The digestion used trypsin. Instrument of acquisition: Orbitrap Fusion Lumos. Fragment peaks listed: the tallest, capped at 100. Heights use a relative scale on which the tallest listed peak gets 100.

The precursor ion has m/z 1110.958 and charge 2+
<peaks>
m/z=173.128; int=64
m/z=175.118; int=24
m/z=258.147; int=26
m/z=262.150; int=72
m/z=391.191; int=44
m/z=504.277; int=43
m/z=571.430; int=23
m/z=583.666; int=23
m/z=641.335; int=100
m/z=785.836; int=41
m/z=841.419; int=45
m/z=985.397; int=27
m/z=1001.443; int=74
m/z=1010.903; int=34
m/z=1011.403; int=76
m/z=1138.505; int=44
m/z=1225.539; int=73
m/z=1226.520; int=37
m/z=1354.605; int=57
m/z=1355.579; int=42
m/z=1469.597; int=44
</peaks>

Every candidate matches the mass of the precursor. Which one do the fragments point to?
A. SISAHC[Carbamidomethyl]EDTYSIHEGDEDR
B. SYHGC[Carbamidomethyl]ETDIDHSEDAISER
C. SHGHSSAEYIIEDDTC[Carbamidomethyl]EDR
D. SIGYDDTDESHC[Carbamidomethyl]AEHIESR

The peptide is SIGYDDTDESHC[Carbamidomethyl]AEHIESR (D).

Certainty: secure
Peak assignments: a2 173.13, y1 175.12, b3 258.15, y2 262.15, y3 391.19, y4 504.28, y5 641.34, y13(2+) 785.84, y7 841.42, y8 1001.44, y17(2+) 1010.90, y17(2+)+i 1011.40, y9 1138.51, y10 1225.54, y11 1354.61, y12 1469.60